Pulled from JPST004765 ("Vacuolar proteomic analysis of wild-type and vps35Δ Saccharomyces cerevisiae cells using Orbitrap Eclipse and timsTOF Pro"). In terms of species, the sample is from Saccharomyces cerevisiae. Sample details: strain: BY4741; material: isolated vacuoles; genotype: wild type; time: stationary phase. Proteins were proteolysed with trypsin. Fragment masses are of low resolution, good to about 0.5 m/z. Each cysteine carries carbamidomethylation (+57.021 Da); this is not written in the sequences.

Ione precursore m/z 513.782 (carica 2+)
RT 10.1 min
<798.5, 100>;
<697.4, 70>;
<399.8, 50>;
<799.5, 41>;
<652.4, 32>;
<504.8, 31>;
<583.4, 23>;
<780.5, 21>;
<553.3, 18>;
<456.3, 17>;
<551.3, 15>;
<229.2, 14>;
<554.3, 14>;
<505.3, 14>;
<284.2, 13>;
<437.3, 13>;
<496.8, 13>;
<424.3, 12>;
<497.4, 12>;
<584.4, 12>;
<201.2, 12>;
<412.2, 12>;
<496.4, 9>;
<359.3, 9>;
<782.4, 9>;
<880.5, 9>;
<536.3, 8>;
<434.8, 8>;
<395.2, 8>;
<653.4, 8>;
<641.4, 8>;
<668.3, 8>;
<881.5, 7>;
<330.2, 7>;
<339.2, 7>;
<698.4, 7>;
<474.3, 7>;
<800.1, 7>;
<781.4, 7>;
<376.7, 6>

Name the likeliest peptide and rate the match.
DLTNSHLVK - high

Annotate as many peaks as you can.
a2 at 201.2, b2 at 229.2, b3 at 330.2, y3 at 359.3, y7^2+ at 399.8, y8^2+ at 456.3, y4 at 496.4, parent-H2O^2+ at 504.8, y5 at 583.4, b6 at 668.3, y6 at 697.4, y6 M+1 at 698.4, y7-H2O at 780.5, y7 at 798.5, y7 M+1 at 799.5, b8 at 880.5

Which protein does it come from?
Vacuolar transporter chaperone complex subunit 2 (VTC2, P43585), residues 507 to 515.

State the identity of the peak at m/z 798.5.
The peak at m/z 798.5 is y7: the last 7 residues (TNSHLVK), charge 1+.

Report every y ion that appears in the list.
y3, y4, y5, y6, y7 and y8.

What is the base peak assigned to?
m/z 798.5 = y7; the last 7 residues (TNSHLVK), charge 1+.